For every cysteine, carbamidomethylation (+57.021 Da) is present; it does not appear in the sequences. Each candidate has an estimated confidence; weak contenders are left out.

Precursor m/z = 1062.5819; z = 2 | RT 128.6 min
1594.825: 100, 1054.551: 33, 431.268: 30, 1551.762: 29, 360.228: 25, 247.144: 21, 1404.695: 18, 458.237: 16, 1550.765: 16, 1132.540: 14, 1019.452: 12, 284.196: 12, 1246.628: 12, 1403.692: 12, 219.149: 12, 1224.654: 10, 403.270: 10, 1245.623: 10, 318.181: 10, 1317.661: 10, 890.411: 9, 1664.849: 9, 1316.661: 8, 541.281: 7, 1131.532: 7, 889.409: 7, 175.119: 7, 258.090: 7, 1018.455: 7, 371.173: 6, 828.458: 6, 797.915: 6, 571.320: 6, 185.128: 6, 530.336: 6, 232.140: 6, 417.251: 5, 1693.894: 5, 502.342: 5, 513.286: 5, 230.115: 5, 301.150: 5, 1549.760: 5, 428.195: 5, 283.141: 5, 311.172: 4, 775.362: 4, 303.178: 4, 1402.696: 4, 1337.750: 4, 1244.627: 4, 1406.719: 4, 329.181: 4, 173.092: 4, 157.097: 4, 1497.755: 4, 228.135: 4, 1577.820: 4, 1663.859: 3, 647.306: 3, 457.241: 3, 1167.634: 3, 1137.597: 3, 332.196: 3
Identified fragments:
y1: 175.119
internal LA: 185.128
a2: 219.149
y2: 232.140
b2: 247.144
internal PC: 258.090
internal VLA: 284.196
b3: 360.228
internal PCL: 371.173
a4: 403.270
internal AVPC: 428.195
b4: 431.268
y4: 458.237
a5: 502.342
b5: 530.336
internal PCLGL: 541.281
y5: 571.320
y15^2+: 797.915
y8: 828.458
y10: 1054.551
y11: 1167.634
y12: 1224.654
y13: 1337.750
y15: 1594.825
y16: 1693.894
Candidates: {"FVLAVPCLGLPEGTVLPEGR": "99%"}
Modifications: only the fixed ones | Molecular formula: C97H158N24O27S | Precursor error: +2.0 ppm | Share of listed intensity explained: 56% | Bond coverage: 13 of 19 | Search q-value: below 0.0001 | Protein: Orc1-like AAA ATPase domain-containing protein (SPOA0203, Q5LL26) | Position in protein: 521-540 | Organism: Ruegeria pomeroyi | Measured neutral mass: 2123.149 Da | Order not fixed by the main ion series: F1-V2, P6-C7, P11-E12, G13-V15, P17-E18

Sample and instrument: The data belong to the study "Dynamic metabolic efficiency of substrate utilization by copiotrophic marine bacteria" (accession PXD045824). Species listed for the study: Alteromonas macleodii and Ruegeria pomeroyi DSS-3. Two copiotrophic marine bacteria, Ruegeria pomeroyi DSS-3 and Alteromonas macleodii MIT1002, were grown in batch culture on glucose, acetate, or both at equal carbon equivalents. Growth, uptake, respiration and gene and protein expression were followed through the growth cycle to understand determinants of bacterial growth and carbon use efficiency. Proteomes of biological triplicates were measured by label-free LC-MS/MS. Sample conditions: strain: DSS-3; material: cells; medium: glucose + acetate. Cleavage enzyme: trypsin. Mass spectrometer used: Orbitrap Fusion.